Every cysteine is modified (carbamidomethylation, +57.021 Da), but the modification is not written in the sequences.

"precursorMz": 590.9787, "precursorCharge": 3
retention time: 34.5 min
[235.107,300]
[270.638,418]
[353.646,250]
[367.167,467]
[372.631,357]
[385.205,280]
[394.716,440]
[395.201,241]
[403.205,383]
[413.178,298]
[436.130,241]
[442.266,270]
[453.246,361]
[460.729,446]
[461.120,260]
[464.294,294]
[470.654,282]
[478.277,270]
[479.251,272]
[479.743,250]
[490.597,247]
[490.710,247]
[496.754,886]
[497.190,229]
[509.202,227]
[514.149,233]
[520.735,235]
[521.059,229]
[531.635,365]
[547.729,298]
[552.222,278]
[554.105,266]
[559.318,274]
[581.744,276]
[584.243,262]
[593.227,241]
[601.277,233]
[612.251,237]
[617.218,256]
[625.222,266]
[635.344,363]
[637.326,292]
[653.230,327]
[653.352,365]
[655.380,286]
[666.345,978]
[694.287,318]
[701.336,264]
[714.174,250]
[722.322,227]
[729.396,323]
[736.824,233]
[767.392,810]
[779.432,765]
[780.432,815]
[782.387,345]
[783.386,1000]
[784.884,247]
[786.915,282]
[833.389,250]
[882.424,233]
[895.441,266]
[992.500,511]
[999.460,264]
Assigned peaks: y3 +PMR at 403.21, y4++ +H at 270.64, y5 +I at 653.35, y6 +N at 767.39, y7 +Q at 895.44, y8 +P at 992.50, y8++ at 496.75, y12+++ at 490.60, b6 at 666.35, b7 +L at 779.43, internal THQ at 367.17
Proposed sequence: LSTHQVLPQNIHPMR (99%)
Error: -12.2 ppm | Share of listed intensity explained: 27% | Bond coverage: 8 of 14 | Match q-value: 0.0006 | Neutral mass: 1769.914 Da | Peptide ends: one end was not made by the enzyme | Order not shown by the fragments: L1-T3, H4-V6, P13-R15

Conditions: Washed sperm were sonicated in lysis buffer, and protein was quantified by BCA and digested with trypsin. Peptides were separated on a 25 cm C18 column with a nanoElute UHPLC and analysed label-free on a timsTOF Pro in PASEF mode. Recorded for this sample: organism: Macaca fascicularis; material: sperm. Proteins were digested with trypsin. The instrument in this experiment was timsTOF Pro.